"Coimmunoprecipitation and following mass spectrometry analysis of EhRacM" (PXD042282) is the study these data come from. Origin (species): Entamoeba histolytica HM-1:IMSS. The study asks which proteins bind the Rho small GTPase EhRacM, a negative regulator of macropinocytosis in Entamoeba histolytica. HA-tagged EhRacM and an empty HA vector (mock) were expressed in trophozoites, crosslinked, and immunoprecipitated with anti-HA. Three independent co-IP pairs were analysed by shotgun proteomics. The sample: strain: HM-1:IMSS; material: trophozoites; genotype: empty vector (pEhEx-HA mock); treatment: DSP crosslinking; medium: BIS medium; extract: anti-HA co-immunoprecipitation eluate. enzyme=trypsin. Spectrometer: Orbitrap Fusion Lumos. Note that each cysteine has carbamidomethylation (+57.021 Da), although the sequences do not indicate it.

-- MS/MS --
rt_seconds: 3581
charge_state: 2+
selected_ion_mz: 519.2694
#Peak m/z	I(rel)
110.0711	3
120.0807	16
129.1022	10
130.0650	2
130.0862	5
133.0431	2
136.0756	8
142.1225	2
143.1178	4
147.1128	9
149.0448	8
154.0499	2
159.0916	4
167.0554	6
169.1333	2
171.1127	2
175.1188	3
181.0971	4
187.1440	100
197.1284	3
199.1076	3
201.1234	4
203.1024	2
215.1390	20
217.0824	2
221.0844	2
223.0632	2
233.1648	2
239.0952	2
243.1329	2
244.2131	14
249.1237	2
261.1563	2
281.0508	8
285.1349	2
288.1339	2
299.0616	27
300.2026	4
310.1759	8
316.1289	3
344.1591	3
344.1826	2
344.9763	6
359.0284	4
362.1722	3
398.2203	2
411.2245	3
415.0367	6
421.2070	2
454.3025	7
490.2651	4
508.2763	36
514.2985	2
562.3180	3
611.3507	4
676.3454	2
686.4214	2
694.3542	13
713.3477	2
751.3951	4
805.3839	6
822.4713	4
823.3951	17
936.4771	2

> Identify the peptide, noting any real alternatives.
{"TLEWPTYK": 0.99}

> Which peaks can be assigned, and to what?
147.1128 = y1, 310.1759 = y2, 411.2245 = y3, 508.2763 = y4, 694.3542 = y5, 823.3951 = y6, 936.4771 = y7, 215.1390 = b2, 344.1826 = b3, 129.1022 = y1-H2O, 130.0862 = y1-NH3, 490.2651 = y4-H2O, 676.3454 = y5-H2O, 805.3839 = y6-H2O, 197.1284 = b2-H2O, 187.1440 = a2, 171.1127 = internal PT-CO, 181.0971 = internal PT-H2O, 199.1076 = internal PT, 243.1329 = internal LE, 288.1339 = internal EW-CO, 316.1289 = internal EW, 344.1591 = internal PTY-H2O, 362.1722 = internal PTY, 136.0756 = imm. Y, 159.0916 = imm. W